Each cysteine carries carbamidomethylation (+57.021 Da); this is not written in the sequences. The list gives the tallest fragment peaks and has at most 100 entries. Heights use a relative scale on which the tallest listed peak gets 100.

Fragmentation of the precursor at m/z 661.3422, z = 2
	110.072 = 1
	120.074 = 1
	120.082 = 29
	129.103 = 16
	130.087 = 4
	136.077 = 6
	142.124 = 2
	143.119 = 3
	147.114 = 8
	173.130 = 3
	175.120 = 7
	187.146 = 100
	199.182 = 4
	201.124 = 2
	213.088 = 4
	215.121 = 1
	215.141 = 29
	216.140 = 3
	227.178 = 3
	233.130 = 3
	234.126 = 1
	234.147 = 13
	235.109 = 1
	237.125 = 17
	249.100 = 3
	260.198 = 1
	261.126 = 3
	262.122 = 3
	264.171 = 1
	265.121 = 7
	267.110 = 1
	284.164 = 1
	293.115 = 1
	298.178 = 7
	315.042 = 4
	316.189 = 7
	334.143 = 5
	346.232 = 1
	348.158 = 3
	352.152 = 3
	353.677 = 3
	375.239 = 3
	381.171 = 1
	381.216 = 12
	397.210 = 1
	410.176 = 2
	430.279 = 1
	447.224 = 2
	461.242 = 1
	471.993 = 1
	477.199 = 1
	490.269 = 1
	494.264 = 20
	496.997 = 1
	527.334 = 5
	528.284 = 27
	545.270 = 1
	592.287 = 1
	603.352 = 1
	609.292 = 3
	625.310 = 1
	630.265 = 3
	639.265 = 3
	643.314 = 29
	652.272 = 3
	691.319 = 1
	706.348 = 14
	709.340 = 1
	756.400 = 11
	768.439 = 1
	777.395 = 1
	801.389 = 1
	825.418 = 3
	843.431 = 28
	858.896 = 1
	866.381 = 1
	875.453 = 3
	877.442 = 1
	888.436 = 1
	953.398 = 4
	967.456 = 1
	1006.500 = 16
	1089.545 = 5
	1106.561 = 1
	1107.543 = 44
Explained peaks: 147.114 = y1 +K, 234.147 = y2 +S, 381.216 = y3 +F, 528.284 = y4 +F, 643.314 = y5 +N[Deamidated], 756.400 = y6 +I, 843.431 = y7 +S, 1006.500 = y8 +Y, 1107.543 = y9 +T, 215.141 = b2 +TI, 316.189 = b3 +T, 129.103 = y1-H2O, 130.087 = y1-NH3, 825.418 = y7-H2O, 545.270 = y9-H2O++, 298.178 = b3-H2O, 461.242 = b4-H2O, 187.146 = a2, 173.130 = internal SI-CO, 201.124 = internal SI, 235.109 = internal FS, 237.125 = internal TY-CO, 265.121 = internal TY, 334.143 = internal TYS-H2O, 352.152 = internal TYS, 410.176 = internal N[Deamidated]FF, 120.082 = imm(F), 136.077 = imm(Y)
What it could be: {"TITYSIN[Deamidated]FFSK": 0.99}
Precursor mass error: +7.3 ppm
Bond coverage: 9 of 10
Order not shown by the fragments: T1-I2

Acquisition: The sample is from Homo sapiens. The digesting enzyme was trypsin. Fragmentation by HCD.